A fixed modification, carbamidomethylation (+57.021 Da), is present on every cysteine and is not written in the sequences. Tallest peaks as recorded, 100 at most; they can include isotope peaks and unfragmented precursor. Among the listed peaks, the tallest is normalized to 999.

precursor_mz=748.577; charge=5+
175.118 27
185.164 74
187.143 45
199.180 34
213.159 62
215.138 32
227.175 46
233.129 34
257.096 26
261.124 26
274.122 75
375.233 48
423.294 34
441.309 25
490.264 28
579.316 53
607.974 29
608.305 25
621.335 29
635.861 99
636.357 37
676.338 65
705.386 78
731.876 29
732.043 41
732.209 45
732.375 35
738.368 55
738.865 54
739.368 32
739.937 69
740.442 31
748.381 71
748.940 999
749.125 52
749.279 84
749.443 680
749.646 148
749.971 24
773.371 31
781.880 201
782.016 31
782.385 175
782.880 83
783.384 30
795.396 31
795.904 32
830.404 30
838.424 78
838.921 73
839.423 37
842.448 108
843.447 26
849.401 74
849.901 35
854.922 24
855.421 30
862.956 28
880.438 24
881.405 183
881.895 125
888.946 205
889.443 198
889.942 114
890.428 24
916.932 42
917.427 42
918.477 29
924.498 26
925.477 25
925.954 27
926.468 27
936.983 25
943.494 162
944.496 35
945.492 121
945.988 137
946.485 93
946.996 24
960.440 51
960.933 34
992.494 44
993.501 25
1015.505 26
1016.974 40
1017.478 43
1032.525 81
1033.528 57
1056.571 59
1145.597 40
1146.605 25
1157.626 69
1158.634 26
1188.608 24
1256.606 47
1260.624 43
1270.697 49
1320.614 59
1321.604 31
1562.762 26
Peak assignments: 175.118 [y1], 274.122 [b2], 375.233 [y3], 490.264 [y4], 676.338 [y5], 738.368 [b12^2], 738.865 [b12^2 M+1], 739.368 [b12^2 M+2], 773.371 [y13-17^2], 781.880 [y13^2], 782.385 [y13^2 M+1], 782.880 [y13^2 M+2], 783.384 [y13^2 M+3], 795.396 [b13^2], 795.904 [b13^2 M+1], 838.424 [y14^2], 838.921 [y14^2 M+1], 839.423 [y14^2 M+2], 880.438 [y15-17^2], 888.946 [y15^2], 889.443 [y15^2 M+1], 889.942 [y15^2 M+2], 916.932 [b15-17^2], 917.427 [b15-17^2 M+1], 918.477 [y7], 936.983 [y16-17^2], 945.492 [y16^2], 945.988 [y16^2 M+1], 946.485 [y16^2 M+2], 992.494 [b8], 993.501 [b8 M+1], 1015.505 [y8-17], 1032.525 [y8], 1033.528 [y8 M+1], 1145.597 [y9], 1146.605 [y9 M+1], 1260.624 [y10], 1562.762 [y13]
Sequences that fit:
1. ICQTYGLRPK[+114.0429]SGNPYITLSSQDINNKWDTVR [very strong]
Modifications: a diglycine remnant of ubiquitin on K10
Molecular formula: C162H256N48O52S
Source protein: Alpha-actinin-3 (Actn3, O88990)
Location: 591-621
Stretches of unproven order: I1-C2, Q3-R8, P9-G12, P14-Y15, S19-Q21, N25-K26, T29-V30
Probable second peptide in the scan: LILTLTHGSVVSTR, charge 2, m/z 748.94; its peaks: 227.175 [b2], 441.309 [b4], 705.386 [y7], 842.448 [y8], 943.494 [y9], 1056.571 [y10], 1157.626 [y11]

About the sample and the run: The analysed material came from Mus musculus. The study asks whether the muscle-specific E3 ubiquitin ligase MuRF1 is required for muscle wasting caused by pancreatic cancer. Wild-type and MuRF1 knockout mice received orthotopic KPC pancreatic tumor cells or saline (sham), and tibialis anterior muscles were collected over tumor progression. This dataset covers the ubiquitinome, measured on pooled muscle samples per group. Sample conditions: material: tibialis anterior muscle (pooled); extract: diGly (K-ε-GG) ubiquitin remnant peptide enrichment. Protein digestion was performed with trypsin. Tandem mass spectra were obtained on Orbitrap Fusion Lumos by means of HCD fragmentation.